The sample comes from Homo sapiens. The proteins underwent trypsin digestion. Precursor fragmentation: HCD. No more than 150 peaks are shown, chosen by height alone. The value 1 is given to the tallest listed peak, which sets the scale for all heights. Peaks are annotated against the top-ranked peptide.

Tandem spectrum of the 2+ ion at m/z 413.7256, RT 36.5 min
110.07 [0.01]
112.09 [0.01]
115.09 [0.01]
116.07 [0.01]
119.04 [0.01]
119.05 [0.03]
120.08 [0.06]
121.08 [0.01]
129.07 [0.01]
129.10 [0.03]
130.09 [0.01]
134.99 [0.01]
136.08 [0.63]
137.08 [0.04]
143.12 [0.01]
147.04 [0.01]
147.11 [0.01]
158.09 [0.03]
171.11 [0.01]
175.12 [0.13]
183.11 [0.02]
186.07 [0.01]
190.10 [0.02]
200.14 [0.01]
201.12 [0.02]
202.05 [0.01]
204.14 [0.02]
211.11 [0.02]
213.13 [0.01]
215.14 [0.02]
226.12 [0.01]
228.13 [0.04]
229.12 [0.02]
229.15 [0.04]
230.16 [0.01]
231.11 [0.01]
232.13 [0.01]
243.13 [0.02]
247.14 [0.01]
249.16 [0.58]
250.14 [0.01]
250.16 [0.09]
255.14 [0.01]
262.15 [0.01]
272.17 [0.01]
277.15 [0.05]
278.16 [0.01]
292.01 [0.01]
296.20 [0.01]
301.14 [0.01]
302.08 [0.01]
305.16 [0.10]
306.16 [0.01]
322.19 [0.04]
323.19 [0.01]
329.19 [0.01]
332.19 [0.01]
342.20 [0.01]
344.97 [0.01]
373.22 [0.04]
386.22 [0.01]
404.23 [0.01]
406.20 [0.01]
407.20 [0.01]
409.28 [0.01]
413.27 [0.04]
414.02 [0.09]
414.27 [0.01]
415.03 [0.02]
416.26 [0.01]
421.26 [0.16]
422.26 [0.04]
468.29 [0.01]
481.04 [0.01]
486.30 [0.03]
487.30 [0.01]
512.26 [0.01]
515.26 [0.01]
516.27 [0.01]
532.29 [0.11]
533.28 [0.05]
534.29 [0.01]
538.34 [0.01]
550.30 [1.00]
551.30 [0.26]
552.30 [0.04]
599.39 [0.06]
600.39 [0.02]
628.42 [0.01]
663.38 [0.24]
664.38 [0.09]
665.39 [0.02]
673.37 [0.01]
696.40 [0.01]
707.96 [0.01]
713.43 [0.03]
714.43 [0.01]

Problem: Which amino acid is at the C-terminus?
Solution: Residue: arginine (R).

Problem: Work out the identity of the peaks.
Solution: 175.12 y1 +R | 322.19 y2 +F | 421.26 y3 +V | 550.30 y4 +E | 663.38 y5 +I | 332.19 y5²⁺ | 277.15 b2 +YI | 406.20 b3 +E | 158.09 y1-NH3 | 305.16 y2-NH3 | 404.23 y3-NH3 | 532.29 y4-H2O | 249.16 a2 | 201.12 EV-CO internal | 211.11 EV-H2O internal | 215.14 IE-CO internal | 229.12 EV internal | 243.13 IE internal | 247.14 VF internal | 342.20 IEV internal | 112.09 immonium R-NH3 | 120.08 immonium F | 136.08 immonium Y | 121.08 immonium F M+1 | 137.08 immonium Y M+1 | 250.16 a2 M+1 | 278.16 b2 M+1 | 306.16 y2-NH3 M+1 | 323.19 y2 M+1 | 422.26 y3 M+1 | 551.30 y4 M+1 | 552.30 y4 M+2 | 664.38 y5 M+1 | 665.39 y5 M+2

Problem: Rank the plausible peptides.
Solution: {"YIEVFR": 0.99}

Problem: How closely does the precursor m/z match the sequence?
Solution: A theoretical m/z of 413.7265 puts the error at -2.2 ppm.

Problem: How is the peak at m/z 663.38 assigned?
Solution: m/z 663.38 corresponds to y5, i.e. the last 5 residues (IEVFR), charge 1+.

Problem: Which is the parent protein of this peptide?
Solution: Probable RNA-binding protein 19 (RBM19, Q9Y4C8), residues 361 to 366.